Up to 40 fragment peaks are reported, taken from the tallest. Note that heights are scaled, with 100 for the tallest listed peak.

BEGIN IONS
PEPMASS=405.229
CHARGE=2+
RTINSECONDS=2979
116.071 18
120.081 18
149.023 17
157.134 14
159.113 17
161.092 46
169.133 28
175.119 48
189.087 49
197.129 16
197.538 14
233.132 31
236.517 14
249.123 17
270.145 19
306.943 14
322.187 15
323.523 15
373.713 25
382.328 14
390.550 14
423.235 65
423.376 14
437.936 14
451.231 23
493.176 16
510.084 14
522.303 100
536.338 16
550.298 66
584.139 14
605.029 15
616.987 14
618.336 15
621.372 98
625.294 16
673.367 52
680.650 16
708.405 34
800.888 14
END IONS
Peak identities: 522.303 y4; 621.372 y5; 423.235 y3; 189.087 b2; 175.119 y1; 161.092 a2; 708.405 y6; 270.145 b3-18; 120.081 Imm-F; 249.123 int. TF; 322.187 y2
ID: TSVVTFR
Match confidence: very strong
Lower-ranked matches: none
Chemical formula: C36H60N10O11; Monoisotopic mass: 808.4443 Da; Cleavages seen: 6 of 6; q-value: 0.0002; Protein's organism: Chlamydomonas reinhardtii; Neutral mass: 808.443 Da

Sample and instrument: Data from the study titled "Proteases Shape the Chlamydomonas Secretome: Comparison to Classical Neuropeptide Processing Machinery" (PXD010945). Source organism: Chlamydomonas reinhardtii. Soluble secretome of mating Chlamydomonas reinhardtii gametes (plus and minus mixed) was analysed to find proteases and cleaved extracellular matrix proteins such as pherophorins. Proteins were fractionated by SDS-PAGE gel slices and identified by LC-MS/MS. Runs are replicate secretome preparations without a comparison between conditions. Proteins were subjected to digestion with trypsin. Measurements were performed with Orbitrap Fusion as the instrument.